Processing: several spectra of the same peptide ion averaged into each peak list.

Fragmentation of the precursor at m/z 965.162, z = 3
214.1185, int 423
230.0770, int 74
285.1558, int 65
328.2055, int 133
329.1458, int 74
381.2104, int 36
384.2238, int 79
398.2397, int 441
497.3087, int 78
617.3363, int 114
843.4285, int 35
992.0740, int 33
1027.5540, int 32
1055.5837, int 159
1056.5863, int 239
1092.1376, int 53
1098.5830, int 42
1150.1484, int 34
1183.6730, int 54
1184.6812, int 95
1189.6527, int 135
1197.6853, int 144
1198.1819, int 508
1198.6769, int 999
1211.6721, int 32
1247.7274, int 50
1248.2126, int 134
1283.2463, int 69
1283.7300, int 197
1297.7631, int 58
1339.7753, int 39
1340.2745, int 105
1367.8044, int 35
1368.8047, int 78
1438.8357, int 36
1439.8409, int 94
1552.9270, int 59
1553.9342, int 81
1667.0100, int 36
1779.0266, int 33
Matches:
1. DNVIFSQLVDEITTEPDYEAALAVLK - about even
Peak annotations:
b2 230.0770
b3 329.1458
y11 1189.6527

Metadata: The specimen is from Escherichia coli. Spectra were acquired by HCD fragmentation.